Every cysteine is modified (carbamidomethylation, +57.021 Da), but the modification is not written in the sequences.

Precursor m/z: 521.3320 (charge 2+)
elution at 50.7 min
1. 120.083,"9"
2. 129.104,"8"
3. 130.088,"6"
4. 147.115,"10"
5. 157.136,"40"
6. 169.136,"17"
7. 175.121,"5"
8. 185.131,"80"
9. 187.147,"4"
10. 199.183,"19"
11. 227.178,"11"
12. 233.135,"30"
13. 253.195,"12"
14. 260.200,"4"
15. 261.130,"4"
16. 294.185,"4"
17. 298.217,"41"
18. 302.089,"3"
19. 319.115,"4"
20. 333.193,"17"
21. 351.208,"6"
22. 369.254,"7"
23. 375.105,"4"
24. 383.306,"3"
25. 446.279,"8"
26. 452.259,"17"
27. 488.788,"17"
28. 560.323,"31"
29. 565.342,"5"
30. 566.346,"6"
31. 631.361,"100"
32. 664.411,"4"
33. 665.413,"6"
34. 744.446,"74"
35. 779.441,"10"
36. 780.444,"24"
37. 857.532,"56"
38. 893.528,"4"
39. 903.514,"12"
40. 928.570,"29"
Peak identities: y1 +R at 175.121, y3 +GT at 333.193, y4 +I at 446.279, y5 +N at 560.323, y6 +A at 631.361, y7 +L at 744.446, y8 +L at 857.532, y9 +A at 928.570, b2 +IA at 185.131, b3 +L at 298.217, a2 at 157.136, LL-CO internal at 199.183, LL internal at 227.178, ALLA internal at 369.254
Sequence: IALLANIGTR 99%
Modifications: none; Molecular formula: C46H84N14O13; Monoisotopic mass: 1040.6342 Da; Share of listed intensity explained: 69%; Cleavages seen: 8 of 9; Protein match: Protease HtpX homolog (htpX, A0A2R7ZVQ0); Measured neutral mass: 1040.649 Da; Cleavage: one end was not made by the enzyme

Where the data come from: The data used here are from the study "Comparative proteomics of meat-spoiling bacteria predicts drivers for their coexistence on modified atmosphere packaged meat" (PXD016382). The sample: material: bacterial cells; medium: meat simulation medium; time: exponential growth phase. The proteins underwent trypsin digestion. The spectra come from Q Exactive HF-X, and fragmentation was by HCD.